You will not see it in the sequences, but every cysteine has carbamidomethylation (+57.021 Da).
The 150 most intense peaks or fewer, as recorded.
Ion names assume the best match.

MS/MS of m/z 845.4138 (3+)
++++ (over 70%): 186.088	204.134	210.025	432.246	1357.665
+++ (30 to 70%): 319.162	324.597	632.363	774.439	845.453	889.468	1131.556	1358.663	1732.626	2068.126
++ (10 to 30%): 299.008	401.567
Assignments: 204.13 -> y2 | 319.16 -> y3 | 432.25 -> y4 | 632.36 -> y6 | 774.44 -> y8 | 889.47 -> y9 | 1131.56 -> y11 | 1357.67 -> y13 | 1358.66 -> y13 13C
Best match: SSPTSLTTSPAFPENQDAASIIDGK
Confidence in the match: good, 90%
Error: +0.5 ppm; Explained intensity: 59%; Cleavages seen: 8 of 24; From protein: tRNA pseudouridine synthase A-like protein (LtaPh_1909300, A0A640KFM5); Location: 115-139; Stretches of unproven order: S1-F12, P13-E14, N15-Q16, S20-I21, G24-K25

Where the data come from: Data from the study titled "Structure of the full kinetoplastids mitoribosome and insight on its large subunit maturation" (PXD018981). Species in the dataset: Leishmania tarentolae and Trypanosoma cruzi cruzi. Digestion enzyme: trypsin. The peptide ions were fragmented by HCD; the mass spectrometer was Q Exactive.